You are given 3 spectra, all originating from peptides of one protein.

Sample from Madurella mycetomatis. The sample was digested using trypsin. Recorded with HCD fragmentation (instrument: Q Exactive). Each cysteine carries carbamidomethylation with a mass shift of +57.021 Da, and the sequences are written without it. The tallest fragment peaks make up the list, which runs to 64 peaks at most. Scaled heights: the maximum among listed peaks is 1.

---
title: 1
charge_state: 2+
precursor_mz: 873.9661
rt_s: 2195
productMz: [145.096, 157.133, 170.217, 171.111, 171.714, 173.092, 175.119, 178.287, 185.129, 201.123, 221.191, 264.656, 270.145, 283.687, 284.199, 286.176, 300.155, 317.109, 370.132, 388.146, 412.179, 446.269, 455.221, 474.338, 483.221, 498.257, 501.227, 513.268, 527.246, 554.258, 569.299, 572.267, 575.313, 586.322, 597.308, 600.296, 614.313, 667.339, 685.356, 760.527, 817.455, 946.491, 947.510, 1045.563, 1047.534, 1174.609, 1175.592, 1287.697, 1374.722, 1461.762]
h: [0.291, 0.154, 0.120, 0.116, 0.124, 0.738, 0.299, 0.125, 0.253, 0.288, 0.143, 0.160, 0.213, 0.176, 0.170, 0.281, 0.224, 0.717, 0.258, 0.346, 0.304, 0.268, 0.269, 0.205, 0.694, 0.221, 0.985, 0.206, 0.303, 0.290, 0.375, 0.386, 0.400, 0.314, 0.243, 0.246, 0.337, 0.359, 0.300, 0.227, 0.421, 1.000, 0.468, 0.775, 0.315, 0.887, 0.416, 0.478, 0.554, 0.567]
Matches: {"TALSSLEVENKEITGR": "almost certain, 99%"}
What each peak is: 145.096 a2, 173.092 b2, 175.119 y1, 286.176 b3, 446.269 y4, 501.227 int(ENKE), 575.313 y5, 817.455 y7, 946.491 y8, 1045.563 y9, 1174.609 y10, 1287.697 y11, 1374.722 y12, 1461.762 y13

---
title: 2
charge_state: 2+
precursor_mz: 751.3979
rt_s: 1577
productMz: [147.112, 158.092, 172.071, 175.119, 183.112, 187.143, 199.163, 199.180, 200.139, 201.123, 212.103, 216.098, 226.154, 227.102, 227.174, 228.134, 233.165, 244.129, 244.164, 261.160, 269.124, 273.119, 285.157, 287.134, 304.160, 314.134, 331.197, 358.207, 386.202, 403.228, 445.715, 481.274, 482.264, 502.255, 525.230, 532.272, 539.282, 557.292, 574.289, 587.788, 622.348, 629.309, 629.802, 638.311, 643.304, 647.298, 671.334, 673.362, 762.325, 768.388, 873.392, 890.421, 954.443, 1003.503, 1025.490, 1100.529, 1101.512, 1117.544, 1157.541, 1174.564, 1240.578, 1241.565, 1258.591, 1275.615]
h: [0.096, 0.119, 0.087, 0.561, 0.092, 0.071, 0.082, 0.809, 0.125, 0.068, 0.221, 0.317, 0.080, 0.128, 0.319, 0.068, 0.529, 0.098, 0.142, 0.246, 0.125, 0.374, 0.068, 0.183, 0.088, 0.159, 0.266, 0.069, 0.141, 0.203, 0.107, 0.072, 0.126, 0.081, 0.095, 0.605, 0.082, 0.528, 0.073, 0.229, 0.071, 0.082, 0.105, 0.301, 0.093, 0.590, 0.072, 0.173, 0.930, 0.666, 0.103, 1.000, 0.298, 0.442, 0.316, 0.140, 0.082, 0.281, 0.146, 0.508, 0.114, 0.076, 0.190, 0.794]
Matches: {"LLTGNLKDDEVER": "almost certain, 99%"}
What each peak is: 158.092 y1-NH3, 172.071 int(GN), 175.119 y1, 199.180 a2, 200.139 int(NL-CO), 227.174 b2, 228.134 int(NL), 244.129 int(KD), 273.119 int(TGN), 285.157 int(GNL), 287.134 y2-NH3, 304.160 y2, 386.202 y3-NH3, 403.228 y3, 445.715 y7(2+), 481.274 b5-H2O, 482.264 b5-NH3, 502.255 y8(2+), 532.272 y4, 587.788 y10(2+), 629.309 y11-H2O(2+), 629.802 y11-NH3(2+), 638.311 y11(2+), 647.298 y5, 762.325 y6, 873.392 y7-NH3, 890.421 y7, 1003.503 y8, 1100.529 y9-NH3, 1117.544 y9, 1157.541 y10-NH3, 1174.564 y10, 1258.591 y11-NH3, 1275.615 y11
Probably co-isolated: FLSQAGEPNPESPK (2+), giving 147.112 y1, 244.164 y2, 261.160 b2, 331.197 y3, 557.292 y5, 671.334 y6, 768.388 y7, 1025.490 y10, 1240.578 y12

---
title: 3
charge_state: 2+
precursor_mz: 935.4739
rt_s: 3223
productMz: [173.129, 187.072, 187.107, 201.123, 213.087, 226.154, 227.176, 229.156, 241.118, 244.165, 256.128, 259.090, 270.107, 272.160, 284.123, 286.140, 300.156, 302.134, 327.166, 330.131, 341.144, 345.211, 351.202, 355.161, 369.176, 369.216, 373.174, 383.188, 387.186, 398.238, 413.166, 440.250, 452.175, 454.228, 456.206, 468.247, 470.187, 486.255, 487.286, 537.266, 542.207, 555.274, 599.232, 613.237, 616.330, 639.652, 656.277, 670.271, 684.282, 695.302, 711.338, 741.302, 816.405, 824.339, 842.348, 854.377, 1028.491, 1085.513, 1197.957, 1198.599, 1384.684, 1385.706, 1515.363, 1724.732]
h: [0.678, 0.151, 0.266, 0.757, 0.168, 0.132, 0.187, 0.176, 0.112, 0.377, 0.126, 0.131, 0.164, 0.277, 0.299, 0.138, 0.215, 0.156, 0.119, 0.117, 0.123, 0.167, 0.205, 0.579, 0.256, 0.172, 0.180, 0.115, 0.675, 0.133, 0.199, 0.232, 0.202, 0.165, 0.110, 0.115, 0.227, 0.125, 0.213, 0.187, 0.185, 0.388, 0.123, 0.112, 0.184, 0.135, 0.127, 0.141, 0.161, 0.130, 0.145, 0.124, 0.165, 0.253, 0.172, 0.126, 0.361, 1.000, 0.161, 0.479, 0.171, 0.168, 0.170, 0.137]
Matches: {"SIADVSVLGPDAEEAATPK": "almost certain, 99%"}
What each peak is: 173.129 a2, 187.072 int(AD), 187.107 int(VS), 201.123 b2, 213.087 int(PD), 226.154 y2-H2O, 244.165 y2, 259.090 int(EE), 270.107 int(GPD), 272.160 b3, 284.123 int(PDA), 286.140 int(ADV), 300.156 int(IAD), 302.134 int(DVS), 330.131 int(AEE), 341.144 int(GPDA), 345.211 y3, 369.176 b4-H2O, 373.174 int(ADVS), 383.188 int(LGPD), 387.186 b4, 398.238 y4-H2O, 413.166 int(PDAE), 468.247 b5-H2O, 486.255 b5, 487.286 y5, 542.207 int(PDAEE), 555.274 b6-H2O, 616.330 y6, 816.405 y8, 1028.491 y10, 1085.513 y11, 1198.599 y12, 1384.684 y14

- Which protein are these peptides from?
  Valine--tRNA ligase, mitochondrial (MMYC01_200826, A0A175WFP5).

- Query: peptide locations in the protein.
  TALSSLEVENKEITGR (268-283), LLTGNLKDDEVER (669-681), SIADVSVLGPDAEEAATPK (941-959).

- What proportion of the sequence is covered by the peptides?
  In residues: 48 of 1054, or 5%.